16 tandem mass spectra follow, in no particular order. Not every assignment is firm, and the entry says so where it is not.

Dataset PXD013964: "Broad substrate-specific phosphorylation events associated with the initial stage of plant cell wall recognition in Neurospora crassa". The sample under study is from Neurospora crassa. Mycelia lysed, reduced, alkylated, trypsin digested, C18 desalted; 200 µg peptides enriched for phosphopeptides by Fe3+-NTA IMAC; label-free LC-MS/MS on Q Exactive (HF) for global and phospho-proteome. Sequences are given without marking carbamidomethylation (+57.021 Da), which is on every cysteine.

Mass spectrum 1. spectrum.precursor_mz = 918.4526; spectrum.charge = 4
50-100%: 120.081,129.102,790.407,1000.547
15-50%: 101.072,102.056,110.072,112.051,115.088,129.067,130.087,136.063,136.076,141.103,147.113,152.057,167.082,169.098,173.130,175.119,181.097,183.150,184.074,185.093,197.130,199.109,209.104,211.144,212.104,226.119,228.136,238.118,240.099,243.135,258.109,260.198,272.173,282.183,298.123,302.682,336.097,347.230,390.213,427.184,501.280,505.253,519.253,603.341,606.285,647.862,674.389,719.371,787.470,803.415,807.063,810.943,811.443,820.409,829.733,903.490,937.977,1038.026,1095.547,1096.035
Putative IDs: unassigned
Measured neutral mass: 3669.781 Da

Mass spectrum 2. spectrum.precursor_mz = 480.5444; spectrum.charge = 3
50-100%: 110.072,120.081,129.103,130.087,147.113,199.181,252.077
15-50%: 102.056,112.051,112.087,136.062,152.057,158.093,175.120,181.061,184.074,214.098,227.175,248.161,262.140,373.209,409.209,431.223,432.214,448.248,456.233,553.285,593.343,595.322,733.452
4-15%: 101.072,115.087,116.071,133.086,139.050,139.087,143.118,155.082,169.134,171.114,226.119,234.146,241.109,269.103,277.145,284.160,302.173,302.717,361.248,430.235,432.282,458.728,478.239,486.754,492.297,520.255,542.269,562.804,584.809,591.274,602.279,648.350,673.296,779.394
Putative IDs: unidentified
Measured neutral mass: 1438.611 Da

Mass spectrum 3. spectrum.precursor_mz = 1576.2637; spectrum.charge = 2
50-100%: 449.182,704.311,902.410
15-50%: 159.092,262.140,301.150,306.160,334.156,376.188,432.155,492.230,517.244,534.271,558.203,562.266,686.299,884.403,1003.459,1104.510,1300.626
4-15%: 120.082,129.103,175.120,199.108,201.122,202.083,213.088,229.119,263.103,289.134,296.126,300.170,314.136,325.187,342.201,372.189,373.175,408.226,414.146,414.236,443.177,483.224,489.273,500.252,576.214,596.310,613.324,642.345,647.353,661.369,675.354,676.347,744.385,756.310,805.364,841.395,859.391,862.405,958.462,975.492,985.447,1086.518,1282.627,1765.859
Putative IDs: none found
Measured neutral mass: 3150.513 Da

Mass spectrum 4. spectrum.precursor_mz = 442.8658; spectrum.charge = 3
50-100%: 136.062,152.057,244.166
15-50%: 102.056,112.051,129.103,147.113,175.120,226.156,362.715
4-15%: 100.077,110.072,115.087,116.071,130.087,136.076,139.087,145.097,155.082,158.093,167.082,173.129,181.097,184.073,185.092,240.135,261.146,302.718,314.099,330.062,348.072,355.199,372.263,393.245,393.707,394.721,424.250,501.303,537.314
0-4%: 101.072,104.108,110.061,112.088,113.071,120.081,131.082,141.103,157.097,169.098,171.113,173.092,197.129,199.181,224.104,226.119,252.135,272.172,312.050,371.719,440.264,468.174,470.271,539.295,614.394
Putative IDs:
* AT(+79.97)SDEEIEKPK	50%
* ATS(+79.97)DEEIEKPK	45%
Measured neutral mass: 1325.576 Da
Matched peaks (first sequence):
y1: 147.11
y2: 244.17
y3: 372.26
y4: 501.30
y5: 614.39
y1-H2O: 129.10
y1-NH3: 130.09
y2-H2O: 226.16
b2-H3PO4: 155.08
immonium E: 102.06

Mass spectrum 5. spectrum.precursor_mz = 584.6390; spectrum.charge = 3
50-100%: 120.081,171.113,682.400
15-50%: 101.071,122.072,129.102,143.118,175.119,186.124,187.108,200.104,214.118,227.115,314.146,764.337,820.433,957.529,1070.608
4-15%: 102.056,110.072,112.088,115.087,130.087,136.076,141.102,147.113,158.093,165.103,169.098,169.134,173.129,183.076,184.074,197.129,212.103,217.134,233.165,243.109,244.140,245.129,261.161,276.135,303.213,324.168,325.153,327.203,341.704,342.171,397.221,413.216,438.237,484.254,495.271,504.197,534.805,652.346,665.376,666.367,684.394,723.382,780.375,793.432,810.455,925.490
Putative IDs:
* VAAQNVLFQPNVS(+79.97)KR with an M+1 precursor	99%
Formula: C74H124N23O24P | Measured neutral mass: 1750.895 Da (M+1 peak)
Matched peaks:
y1: 175.12
y2: 303.21
y5²⁺: 342.17
y6: 780.38
b2: 171.11
b5: 484.25
y1-NH3: 158.09
y4-H2O²⁺: 276.14
y6-H3PO4: 682.40
y6-H3PO4²⁺: 341.70
y7-H3PO4: 810.46
y8-H3PO4: 957.53
y9-H3PO4: 1070.61
a2: 143.12
internal NV-CO: 186.12
internal AQ: 200.10
internal PN: 212.10
internal NV: 214.12
internal LF-CO: 233.17
internal QN: 243.11
internal LF: 261.16
internal AQN: 314.15
internal NVL: 327.20
internal AQNV: 413.22
immonium Q: 101.07
immonium R-NH3: 112.09
immonium F: 120.08

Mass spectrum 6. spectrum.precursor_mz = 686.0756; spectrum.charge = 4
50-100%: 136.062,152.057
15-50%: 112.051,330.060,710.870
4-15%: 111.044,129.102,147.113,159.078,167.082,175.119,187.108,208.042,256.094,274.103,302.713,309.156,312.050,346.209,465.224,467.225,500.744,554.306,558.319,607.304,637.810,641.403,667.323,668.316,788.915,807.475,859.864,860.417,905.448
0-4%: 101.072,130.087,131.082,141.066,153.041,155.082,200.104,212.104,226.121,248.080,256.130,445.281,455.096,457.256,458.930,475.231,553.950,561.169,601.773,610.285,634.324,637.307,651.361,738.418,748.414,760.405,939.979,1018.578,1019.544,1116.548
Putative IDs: unassigned
Measured neutral mass: 2740.273 Da

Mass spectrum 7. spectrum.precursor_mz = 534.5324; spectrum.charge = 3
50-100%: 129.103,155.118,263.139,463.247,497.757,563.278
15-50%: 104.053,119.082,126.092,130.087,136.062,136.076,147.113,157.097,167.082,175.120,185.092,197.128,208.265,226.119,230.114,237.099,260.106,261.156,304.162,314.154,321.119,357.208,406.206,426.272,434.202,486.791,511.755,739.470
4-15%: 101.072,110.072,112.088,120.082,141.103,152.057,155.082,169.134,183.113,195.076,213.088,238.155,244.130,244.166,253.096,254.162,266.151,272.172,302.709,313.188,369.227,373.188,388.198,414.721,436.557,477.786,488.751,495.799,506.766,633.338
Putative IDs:
* S(+79.97)LMS(+79.97)PDIARS(+79.97)ER	99%
Formula: C55H99N18O29P3S | Measured neutral mass: 1600.575 Da
Matched peaks:
y1: 175.12
y2: 304.16
y6²⁺: 406.21
y3-H3PO4: 373.19
y6-H3PO4²⁺: 357.21
y7-H3PO4²⁺: 414.72
y8-H3PO4²⁺: 463.25
b2-H3PO4: 183.11
b3-H3PO4: 314.15
a2: 253.10
immonium M: 104.05
immonium R-NH3: 112.09

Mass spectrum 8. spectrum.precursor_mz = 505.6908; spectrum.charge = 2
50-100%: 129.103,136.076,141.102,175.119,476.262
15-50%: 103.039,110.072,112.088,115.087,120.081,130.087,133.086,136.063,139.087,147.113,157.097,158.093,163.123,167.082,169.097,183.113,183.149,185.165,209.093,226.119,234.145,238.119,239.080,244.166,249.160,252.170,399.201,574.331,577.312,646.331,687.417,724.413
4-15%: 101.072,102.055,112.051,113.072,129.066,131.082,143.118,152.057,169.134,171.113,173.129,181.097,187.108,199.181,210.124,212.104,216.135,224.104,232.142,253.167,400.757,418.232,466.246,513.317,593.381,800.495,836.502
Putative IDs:
* S(+79.97)VS(+79.97)TPFGR	85%
* S(+79.97)VST(+79.97)PFGR	10%
Formula: C37H61N11O18P2 | Measured neutral mass: 1009.367 Da
Matched peaks (first sequence):
y1: 175.12
y2: 232.14
y4: 476.26
y5: 577.31
y1-NH3: 158.09
y6-H3PO4: 646.33
b2-H3PO4: 169.10
a2: 239.08
immonium R-NH3: 112.09
immonium F: 120.08

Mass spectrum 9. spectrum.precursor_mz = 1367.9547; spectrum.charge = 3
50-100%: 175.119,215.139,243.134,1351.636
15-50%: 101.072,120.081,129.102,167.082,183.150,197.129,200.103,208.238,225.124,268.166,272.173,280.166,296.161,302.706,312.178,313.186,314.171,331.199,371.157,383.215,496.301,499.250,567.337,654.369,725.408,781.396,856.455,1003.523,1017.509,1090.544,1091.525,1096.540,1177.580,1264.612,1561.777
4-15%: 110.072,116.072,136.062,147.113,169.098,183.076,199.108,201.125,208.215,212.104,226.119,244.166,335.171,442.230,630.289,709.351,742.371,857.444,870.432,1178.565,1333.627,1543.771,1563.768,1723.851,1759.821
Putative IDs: none found
Measured neutral mass: 4100.842 Da

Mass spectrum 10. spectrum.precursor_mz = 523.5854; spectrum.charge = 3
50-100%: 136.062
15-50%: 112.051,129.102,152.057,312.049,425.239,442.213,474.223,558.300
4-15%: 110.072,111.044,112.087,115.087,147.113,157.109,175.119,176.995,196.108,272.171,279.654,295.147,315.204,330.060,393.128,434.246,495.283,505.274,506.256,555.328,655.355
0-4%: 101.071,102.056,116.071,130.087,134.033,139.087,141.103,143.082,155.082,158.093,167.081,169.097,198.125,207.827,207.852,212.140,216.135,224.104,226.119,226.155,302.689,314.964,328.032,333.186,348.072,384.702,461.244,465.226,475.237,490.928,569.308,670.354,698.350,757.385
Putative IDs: unassigned
Measured neutral mass: 1567.734 Da

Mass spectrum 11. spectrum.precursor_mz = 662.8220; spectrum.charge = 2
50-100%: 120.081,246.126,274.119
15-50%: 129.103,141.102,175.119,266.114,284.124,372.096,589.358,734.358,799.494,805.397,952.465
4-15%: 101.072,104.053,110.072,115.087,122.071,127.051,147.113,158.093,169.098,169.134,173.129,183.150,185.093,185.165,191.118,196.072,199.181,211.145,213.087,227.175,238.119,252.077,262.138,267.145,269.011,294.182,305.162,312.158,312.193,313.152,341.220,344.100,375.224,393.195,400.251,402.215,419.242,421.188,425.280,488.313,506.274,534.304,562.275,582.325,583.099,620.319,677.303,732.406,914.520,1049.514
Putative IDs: unassigned
Measured neutral mass: 1323.629 Da

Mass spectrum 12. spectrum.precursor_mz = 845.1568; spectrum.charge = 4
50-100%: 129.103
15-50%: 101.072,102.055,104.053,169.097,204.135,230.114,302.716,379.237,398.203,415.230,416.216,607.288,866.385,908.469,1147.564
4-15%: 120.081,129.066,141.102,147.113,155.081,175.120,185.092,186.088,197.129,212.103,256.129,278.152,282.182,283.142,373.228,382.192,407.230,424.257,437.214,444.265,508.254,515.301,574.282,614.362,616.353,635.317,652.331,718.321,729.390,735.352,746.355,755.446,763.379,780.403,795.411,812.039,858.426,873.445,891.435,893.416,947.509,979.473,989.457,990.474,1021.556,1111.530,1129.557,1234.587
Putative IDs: unidentified
Measured neutral mass: 3376.598 Da

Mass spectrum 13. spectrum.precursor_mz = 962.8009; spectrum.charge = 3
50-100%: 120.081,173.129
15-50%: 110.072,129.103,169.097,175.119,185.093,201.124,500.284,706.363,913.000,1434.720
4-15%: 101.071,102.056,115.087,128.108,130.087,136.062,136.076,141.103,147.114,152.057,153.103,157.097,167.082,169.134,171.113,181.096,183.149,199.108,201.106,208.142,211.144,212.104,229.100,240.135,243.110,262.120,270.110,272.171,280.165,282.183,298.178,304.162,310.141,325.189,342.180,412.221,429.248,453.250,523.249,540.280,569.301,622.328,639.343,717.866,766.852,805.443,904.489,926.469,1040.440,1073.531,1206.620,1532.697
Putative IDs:
* SPLNQVATDFPAIPMSTNVVHS(+79.97)PVER	99%
Formula: C123H197N34O42PS | Measured neutral mass: 2885.381 Da
Matched peaks:
y1: 175.12
y2: 304.16
y4: 500.28
y13: 1532.70
y13²⁺: 766.85
b2: 185.09
b3: 298.18
b4: 412.22
b5: 540.28
b6: 639.34
b9: 926.47
b10: 1073.53
y5-H3PO4: 569.30
y6-H3PO4: 706.36
y11-H3PO4: 1206.62
y13-H3PO4²⁺: 717.87
b2-H2O: 167.08
b3-H2O: 280.17
b5-NH3: 523.25
b6-NH3: 622.33
b14-NH3: 1434.72
a2: 157.10
internal PA-CO: 141.10
internal PA: 169.10
internal VA: 171.11
internal PL-CO: 183.15
internal PM-CO: 201.11
internal PL: 211.14
internal PM: 229.10
internal NQ: 243.11
internal PAI: 282.18
internal PLN: 325.19
internal NQV: 342.18
internal FPAI: 429.25
internal PLNQ: 453.25
immonium Q: 101.07
immonium E: 102.06
immonium H: 110.07
immonium F: 120.08

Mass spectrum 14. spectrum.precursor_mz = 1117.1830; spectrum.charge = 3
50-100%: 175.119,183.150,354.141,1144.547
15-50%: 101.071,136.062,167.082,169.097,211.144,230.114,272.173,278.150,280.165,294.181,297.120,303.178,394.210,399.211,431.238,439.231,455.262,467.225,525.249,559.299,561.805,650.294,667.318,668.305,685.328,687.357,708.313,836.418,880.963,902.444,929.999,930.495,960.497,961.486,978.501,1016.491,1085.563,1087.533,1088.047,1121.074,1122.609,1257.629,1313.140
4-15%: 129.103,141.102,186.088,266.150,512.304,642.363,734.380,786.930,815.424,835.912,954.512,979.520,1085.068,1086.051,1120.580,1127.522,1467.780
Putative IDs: no peptide assigned
Measured neutral mass: 3348.527 Da

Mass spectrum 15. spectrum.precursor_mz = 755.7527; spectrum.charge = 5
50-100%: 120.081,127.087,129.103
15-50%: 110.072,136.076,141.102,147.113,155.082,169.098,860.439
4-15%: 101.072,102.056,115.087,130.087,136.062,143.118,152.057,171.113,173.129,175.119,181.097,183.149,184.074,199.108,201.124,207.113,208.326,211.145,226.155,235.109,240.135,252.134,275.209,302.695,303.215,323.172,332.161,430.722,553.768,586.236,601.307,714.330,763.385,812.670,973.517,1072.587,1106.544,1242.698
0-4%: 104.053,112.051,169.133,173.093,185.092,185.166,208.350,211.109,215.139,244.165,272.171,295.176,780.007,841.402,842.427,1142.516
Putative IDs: not identified
Measured neutral mass: 3773.727 Da

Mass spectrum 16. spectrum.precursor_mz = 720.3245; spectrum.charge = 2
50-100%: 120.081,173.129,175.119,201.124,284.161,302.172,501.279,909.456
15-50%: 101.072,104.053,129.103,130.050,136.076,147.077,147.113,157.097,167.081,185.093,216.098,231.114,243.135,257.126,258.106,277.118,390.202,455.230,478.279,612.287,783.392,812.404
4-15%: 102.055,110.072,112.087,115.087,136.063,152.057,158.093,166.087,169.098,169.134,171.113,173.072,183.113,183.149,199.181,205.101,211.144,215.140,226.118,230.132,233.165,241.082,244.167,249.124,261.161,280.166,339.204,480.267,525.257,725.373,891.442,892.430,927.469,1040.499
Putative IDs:
* SLTMPSLSGS(+79.97)HSR	45%
* SLTMPSLSGSHS(+79.97)R	40%
* SLTMPSLS(+79.97)GSHSR	10%
Measured neutral mass: 1438.634 Da
Matched peaks (first sequence):
y1: 175.12
b2: 201.12
b3: 302.17
y1-NH3: 158.09
y5-H3PO4: 525.26
y6-H3PO4: 612.29
y7-H3PO4: 725.37
y8-H3PO4: 812.40
y9-H3PO4: 909.46
y9-H3PO4²⁺: 455.23
y10-H3PO4: 1040.50
b2-H2O: 183.11
b3-H2O: 284.16
a2: 173.13
internal PS-CO: 157.10
internal PS-H2O: 167.08
internal PS: 185.09
internal LT: 215.14
immonium M: 104.05
immonium H: 110.07
immonium R-NH3: 112.09